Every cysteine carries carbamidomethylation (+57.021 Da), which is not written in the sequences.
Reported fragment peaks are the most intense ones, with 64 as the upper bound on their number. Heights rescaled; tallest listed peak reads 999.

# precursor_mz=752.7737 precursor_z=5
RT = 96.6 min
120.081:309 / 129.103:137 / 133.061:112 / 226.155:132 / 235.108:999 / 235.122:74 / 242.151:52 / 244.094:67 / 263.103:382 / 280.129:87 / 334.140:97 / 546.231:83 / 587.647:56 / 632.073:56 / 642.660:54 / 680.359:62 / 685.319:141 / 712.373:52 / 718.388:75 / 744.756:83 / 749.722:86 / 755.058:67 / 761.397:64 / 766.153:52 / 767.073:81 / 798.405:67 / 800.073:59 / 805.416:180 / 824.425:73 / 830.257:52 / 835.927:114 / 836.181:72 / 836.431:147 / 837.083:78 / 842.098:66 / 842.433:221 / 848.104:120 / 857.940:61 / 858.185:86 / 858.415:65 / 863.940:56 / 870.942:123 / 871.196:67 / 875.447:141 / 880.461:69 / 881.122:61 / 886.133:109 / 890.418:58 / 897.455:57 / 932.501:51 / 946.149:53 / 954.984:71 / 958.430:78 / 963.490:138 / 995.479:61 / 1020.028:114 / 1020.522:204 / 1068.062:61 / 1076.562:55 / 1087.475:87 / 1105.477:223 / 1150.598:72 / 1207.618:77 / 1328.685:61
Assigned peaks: 120.081 F immonium, 133.061 y1, 226.155 PK internal, 235.108 a2, 242.151 LQ internal, 244.094 QD internal, 263.103 b2, 280.129 y2, 334.140 b3, 546.231 y4, 642.660 y16^3, 680.359 y17^3, 767.073 y19^3, 805.416 y20^3, 848.104 y21^3, 858.415 y7, 958.430 b10-H2O, 963.490 y16^2, 995.479 y8, 1020.028 y17^2, 1020.522 y17^2 M+1, 1068.062 y18-NH3^2, 1076.562 y18^2, 1087.475 b11-H2O, 1105.477 b11, 1207.618 y20^2
Proposed peptides:
  DFASPKGADSELQDFLLAEKQKAQFHAQIHEFN (90%)
Mods: none; Formula: C169H251N45O53; Calculated monoisotopic mass: 3758.8329 Da; Precursor mass error: -0.2 ppm; Intensity explained: 56%; Bonds covered: 14 of 32; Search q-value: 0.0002; From protein: Mitochondrial import inner membrane translocase subunit (LOC113507331, A0A7E5X0K6); Residues: 6-38

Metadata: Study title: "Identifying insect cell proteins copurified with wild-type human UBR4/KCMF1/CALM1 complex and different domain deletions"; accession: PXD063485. Sample organism: Trichoplusia ni. Sample details: strain: High Five cells; material: purified recombinant human UBR4/KCMF1/CALM1 complex with copurified insect proteins; extract: HisTrap affinity and size-exclusion purification. Protein cleavage by Asp-N. The spectra come from Orbitrap Exploris 480, and fragmentation was by HCD.